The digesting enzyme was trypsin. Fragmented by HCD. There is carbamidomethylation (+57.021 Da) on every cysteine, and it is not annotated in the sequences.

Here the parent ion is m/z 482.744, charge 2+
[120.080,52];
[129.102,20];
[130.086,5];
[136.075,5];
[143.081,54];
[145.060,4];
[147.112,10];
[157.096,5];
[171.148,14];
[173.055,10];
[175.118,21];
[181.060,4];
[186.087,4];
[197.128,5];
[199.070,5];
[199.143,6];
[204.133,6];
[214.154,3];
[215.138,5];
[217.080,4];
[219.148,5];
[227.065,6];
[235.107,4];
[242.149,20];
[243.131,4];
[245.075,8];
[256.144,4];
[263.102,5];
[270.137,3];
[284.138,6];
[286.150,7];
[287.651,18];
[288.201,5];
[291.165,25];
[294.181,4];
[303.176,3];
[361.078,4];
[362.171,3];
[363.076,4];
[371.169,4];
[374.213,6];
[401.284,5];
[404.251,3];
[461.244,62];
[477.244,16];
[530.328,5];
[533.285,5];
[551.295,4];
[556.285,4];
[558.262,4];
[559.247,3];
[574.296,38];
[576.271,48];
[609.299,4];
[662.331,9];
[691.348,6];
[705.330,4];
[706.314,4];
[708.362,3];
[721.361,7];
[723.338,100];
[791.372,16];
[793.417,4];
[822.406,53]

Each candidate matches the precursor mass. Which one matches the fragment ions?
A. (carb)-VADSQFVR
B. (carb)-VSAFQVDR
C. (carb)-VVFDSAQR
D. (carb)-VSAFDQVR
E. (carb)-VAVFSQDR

C. Matched b and y ions per candidate: 3 for A, 4 for B, 10 for C, 3 for D and 3 for E.

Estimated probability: 99%
Ions assigned:
F immonium	120.08
b1+	143.08
y1+	175.12
a2+	214.15
int FD-CO	235.11
b2+	242.15
int FD	263.10
y2-NH3+	286.15
y2+	303.18
y6++	362.17
y3+	374.21
y4+	461.24
y5-H2O+	558.26
y5-NH3+	559.25
y5+	576.27
y6-H2O+	705.33
y6-NH3+	706.31
y6+	723.34
y7+	822.41
Another precursor seems to contribute: EDFPWSGK, 2+, precursor 483.22. Ions: y1+ 147.11, y2+ 204.13, b2+ 245.08, y3+ 291.17, y4+ 477.24, y5+ 574.30, y6+ 721.36